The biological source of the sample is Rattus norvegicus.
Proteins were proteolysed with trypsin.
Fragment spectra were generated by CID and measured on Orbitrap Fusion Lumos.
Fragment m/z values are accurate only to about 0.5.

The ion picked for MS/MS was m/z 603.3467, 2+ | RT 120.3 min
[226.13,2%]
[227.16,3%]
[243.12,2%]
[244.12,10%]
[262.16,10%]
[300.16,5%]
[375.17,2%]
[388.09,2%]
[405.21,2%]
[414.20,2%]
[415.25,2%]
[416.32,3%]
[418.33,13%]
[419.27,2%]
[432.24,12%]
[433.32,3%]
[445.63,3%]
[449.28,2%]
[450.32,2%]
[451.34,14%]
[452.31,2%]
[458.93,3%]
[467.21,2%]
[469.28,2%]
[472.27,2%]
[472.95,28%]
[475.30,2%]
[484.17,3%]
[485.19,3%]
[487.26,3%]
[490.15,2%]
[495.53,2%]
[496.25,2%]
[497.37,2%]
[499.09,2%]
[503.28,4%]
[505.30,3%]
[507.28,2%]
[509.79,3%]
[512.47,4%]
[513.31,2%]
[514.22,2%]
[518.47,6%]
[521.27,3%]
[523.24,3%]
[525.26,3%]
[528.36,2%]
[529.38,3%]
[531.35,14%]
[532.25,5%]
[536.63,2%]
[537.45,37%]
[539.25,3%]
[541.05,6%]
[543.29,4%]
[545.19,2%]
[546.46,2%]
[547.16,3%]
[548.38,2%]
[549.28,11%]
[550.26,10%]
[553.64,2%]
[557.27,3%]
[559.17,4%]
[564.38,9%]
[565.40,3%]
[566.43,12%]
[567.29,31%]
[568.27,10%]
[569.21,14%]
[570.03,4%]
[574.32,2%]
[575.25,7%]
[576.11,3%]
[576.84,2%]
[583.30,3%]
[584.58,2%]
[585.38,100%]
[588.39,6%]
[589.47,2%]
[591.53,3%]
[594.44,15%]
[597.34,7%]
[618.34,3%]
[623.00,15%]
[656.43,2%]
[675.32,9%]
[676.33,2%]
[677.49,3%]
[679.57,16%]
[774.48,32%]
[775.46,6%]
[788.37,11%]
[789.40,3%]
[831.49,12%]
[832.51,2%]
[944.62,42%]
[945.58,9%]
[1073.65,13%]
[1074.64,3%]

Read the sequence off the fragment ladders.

The precursor m/z of 603.3467 at charge 2+ translates to a neutral mass of 1204.679 Da.

y series read C-terminus first; origin at water plus a proton (19.018):
y2 262.16: +243.14 = possibly D + Q, or E + N, or G + W, or R + S
y3 375.17: +113.01 = L/I
y4 432.24: +57.07 = G
y5 618.34: +186.10 = W
y6 675.32: +56.98 = G
y7 788.37: +113.05 = L/I
MH+ - last y ion: 417.32 = L/I with the terminal +304.21

The b ladder begins at 1.007 (a proton) and is read from the N-terminus:
b1 418.33: +417.32 = L/I with the terminal +304.21
b2 531.35: +113.02 = L/I
b3 588.39: +57.04 = G
b4 774.48: +186.09 = W
b5 831.49: +57.01 = G
b6 944.62: +113.13 = L/I
b7 1073.65: +129.03 = E
MH+ - H2O - last b ion: 114.03 = N

The match is the peptide [TMTpro]-ILGWGIEN. Its calculated mass is 1204.678 Da. These steps cannot tell L from I.

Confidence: 99%
Annotation: 244.12 [y2-H2O]; 262.16 [y2]; 375.17 [y3]; 418.33 [b1]; 419.27 [b1 isotope]; 432.24 [y4]; 433.32 [y4 isotope]; 531.35 [b2]; 532.25 [b2 isotope]; 588.39 [b3]; 589.47 [b3 isotope]; 594.44 [p-H2O++]; 618.34 [y5]; 675.32 [y6]; 676.33 [y6 isotope]; 774.48 [b4]; 775.46 [b4 isotope]; 788.37 [y7]; 789.40 [y7 isotope]; 831.49 [b5]; 832.51 [b5 isotope]; 944.62 [b6]; 945.58 [b6 isotope]; 1073.65 [b7]; 1074.64 [b7 isotope]